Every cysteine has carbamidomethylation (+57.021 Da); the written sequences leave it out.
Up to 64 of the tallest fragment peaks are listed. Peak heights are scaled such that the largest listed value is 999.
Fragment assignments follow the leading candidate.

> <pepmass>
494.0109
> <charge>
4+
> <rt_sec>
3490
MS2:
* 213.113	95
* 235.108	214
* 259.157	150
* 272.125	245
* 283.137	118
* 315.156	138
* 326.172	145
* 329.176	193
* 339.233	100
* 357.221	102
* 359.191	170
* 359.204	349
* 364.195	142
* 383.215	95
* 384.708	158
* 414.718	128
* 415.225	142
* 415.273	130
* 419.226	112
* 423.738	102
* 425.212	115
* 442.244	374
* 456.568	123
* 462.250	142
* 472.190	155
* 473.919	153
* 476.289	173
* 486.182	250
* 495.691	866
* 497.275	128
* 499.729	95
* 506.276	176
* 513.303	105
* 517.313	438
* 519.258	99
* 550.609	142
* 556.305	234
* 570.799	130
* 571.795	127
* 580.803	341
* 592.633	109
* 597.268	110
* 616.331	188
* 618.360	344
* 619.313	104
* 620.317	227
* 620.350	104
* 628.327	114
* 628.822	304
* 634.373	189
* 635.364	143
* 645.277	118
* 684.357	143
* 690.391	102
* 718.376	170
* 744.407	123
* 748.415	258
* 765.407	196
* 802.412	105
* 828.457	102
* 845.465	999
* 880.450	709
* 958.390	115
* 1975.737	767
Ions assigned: 359.204 [y3 +PSR], 506.276 [y4 +F], 634.373 [y5 +K], 748.415 [y6 +N], 845.465 [y7 +P], 580.803 [y10^2 +SDI], 616.331 [y11^2 +A], 329.176 [b3 +AKE], 556.305 [b5 +IN], 414.718 [y7-NH3^2], 571.795 [y10-H2O^2], 499.729 [b9-NH3^2], 326.172 [internal DIP]
Peptide: AKEINWASDIPNKFPSR
ID confidence: near certain
Elemental formula: C89H137N25O26
Share of listed intensity explained: 26%
Backbone bonds with an ion: 9 of 16
Neutral mass: 1972.014 Da
Order taken from the database: A1-E3, I4-N5, S8-I10, P15-R17
Apparently also in the isolation window: VKDFLDFTDKVR, charge 3, m/z 494.94; its peaks: 517.313 [y4], 618.360 [y5], 718.376 [b6], 880.450 [y7]

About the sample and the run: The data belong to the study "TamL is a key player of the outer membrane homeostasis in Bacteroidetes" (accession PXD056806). The sample under study is from Flavobacterium johnsoniae. Conditions of this sample: medium: CYE medium. Protease used: trypsin. Note that the instrument was timsTOF Pro.